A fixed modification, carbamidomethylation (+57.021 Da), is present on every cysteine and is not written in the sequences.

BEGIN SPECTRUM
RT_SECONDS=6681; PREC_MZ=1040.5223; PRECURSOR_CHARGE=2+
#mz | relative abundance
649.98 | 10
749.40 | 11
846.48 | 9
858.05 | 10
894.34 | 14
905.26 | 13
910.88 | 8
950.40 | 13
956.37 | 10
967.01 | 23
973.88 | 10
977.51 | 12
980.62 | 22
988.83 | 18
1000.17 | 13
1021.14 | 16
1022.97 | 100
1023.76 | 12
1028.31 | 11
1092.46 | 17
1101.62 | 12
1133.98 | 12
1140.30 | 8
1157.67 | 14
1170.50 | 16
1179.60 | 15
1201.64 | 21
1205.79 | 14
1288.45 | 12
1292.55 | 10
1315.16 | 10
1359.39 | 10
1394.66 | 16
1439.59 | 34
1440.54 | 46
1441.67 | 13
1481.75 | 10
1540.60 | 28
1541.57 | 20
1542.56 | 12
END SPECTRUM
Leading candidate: YNYVTPTAYLELINMFK
Conf.: 90%
Molecular formula: C99H146N20O27S
Theoretical neutral mass: 2079.0387 Da
Bond coverage: 4 of 16
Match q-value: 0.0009
Stretches of unproven order: Y1-V4, P6-A8, Y9-L10, E11-K17
Assigned peaks:
894.34  y7
1170.50  y9
1439.59  y12
1540.60  y13

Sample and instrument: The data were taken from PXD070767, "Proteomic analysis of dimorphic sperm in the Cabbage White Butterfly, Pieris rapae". Species of origin: Pieris rapae rapae. The study characterizes the sperm proteome of the Cabbage White butterfly, comparing fertilizing eupyrene sperm with anucleate apyrene sperm. Sperm morphs were separated by panning from wild-caught adult males, pooled three males per biological replicate (six per morph), and analyzed label-free with technical replicates. Conditions of this sample: health: wild-caught adult male. The peptides come from proteins digested with trypsin. Which instrument and fragmentation? Orbitrap Fusion Lumos and CID. Fragment masses are of low resolution, good to about 0.5 m/z.